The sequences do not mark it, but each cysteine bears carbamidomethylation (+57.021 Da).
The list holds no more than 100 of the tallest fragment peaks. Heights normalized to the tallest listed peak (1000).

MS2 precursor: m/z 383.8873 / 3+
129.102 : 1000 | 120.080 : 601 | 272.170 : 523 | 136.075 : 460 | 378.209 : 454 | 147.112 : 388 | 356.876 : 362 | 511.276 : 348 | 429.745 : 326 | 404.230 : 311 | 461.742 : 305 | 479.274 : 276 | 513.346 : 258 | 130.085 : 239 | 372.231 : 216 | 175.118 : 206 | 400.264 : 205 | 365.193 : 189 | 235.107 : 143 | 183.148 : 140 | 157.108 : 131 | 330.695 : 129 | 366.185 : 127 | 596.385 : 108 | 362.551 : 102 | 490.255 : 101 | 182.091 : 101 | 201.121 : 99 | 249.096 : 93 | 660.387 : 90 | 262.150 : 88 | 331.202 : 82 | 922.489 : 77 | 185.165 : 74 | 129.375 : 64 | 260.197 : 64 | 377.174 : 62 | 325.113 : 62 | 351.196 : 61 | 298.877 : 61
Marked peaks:
175.118 y1
272.170 y2
400.264 y3
513.346 y4
660.387 y5
330.695 y5++
404.230 y6++
461.742 y7++
511.276 y8++
157.108 y1-H2O
596.385 y5-CH4SO
372.231 y6-CH4SO++
429.745 y7-CH4SO++
479.274 y8-CH4SO++
362.551 precursor-CH4SO+++
378.209 precursor-NH3+++
120.080 immonium F
Top hit: KVDFM(+15.99)LKPR
Estimated confidence: firm, 99%
Calculated mass: 1148.6376 Da | Intensity explained: 53% | Bond coverage: 8 of 8 | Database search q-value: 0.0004 | Protein match: RNA polymerase II-associated factor 1 homolog (pafo-1, P90783) | Residues: 16-24 | Measured neutral mass: 1148.640 Da | Order not fixed by the main ion series: none

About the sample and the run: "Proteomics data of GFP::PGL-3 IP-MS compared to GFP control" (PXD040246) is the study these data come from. Taxon: Caenorhabditis elegans. Sample details: material: embryos; treatment: heat stress (26 °C); extract: GFP-Trap immunoprecipitation. Proteins were cut into peptides with trypsin. Mass spectrometer: Orbitrap Exploris 480. Fragmentation method: HCD.